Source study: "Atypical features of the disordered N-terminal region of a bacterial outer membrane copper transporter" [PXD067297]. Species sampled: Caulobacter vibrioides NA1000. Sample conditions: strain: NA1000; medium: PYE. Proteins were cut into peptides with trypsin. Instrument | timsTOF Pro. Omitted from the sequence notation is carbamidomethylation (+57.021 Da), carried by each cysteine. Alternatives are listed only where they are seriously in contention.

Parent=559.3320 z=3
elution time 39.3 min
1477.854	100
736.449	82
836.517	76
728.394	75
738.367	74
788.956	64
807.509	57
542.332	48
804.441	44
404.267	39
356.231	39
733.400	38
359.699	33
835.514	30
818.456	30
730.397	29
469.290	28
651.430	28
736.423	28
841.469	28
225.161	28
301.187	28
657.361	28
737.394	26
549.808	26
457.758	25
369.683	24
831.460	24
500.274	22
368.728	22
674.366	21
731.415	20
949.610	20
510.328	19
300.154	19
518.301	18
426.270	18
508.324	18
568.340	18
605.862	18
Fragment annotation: 300.154 internal LAD; 301.187 y3; 368.728 b7²⁺; 469.290 b4; 510.328 b10²⁺; 542.332 y5; 657.361 y6; 728.394 y7; 736.449 b7; 788.956 y15²⁺; 835.514 b8; 841.469 y8; 1477.854 y14
Suggested sequence: VVNRPLGVLADLQGPK (confident, 99%)
Formula: C75H130N22O21
Error: -2.3 ppm
Protein's organism: Caulobacter vibrioides
Measured neutral mass: 1674.974 Da